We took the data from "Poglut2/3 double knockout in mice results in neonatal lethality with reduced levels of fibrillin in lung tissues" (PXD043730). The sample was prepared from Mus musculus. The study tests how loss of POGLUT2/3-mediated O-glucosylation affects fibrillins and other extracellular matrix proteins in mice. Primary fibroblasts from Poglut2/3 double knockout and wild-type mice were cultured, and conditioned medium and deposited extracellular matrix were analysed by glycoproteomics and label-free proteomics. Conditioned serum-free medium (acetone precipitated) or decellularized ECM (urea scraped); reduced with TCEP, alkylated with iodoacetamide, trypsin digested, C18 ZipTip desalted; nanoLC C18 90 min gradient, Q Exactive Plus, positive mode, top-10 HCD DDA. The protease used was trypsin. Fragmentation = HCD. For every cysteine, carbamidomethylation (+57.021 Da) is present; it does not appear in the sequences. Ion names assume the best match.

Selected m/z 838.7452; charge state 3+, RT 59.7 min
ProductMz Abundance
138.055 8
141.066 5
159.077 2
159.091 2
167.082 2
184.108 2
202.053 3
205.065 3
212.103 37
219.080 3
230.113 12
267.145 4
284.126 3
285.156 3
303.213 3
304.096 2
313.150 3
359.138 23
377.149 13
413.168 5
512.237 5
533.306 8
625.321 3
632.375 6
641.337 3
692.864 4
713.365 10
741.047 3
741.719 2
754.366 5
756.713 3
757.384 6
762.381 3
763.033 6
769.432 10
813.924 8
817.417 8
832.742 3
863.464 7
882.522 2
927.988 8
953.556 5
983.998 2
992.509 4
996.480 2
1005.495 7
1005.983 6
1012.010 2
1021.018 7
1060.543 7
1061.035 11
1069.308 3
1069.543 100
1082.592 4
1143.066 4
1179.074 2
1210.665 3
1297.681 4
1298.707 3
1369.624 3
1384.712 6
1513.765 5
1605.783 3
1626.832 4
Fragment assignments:
303.21	y2
533.31	y4
632.38	y5
769.43	y6
882.52	y7
953.56	y8
1082.59	y9
1210.67	y10
1297.68	y11
1384.71	y12
692.86	y12++
1513.77	y13
757.38	y13++
1626.83	y14
813.92	y14++
863.46	y15++
927.99	y16++
992.51	y17++
1021.02	y18++
1069.54	y19++
1143.07	y20++
762.38	y20+++
159.08	b2
230.11	b3
377.15	b4
984.00	y17-NH3++
1012.01	y18-H2O++
1060.54	y19-H2O++
1061.04	y19-NH3++
141.07	b2-H2O
212.10	b3-H2O
313.15	b4-CH4SO
359.14	b4-H2O
817.42	precursor-CH4SO+++
832.74	precursor-H2O+++
219.08	AM(+15.99) internal
284.13	PGE internal
413.17	PGEE internal
512.24	PGEEV internal
625.32	PGEEVL internal
Top candidate: GTAM(+15.99)PGEEVLESSQEALHVTERK, 99%
Formula: C104H172N30O40S
Calculated mass: 2513.2068 Da
Mass error: +2.8 ppm
Matched intensity: 80%
Bond coverage: 19 of 22
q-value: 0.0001
Precursor neutral mass: 2513.214 Da
Order not fixed by the main ion series: G1-T2, T20-E21, R22-K23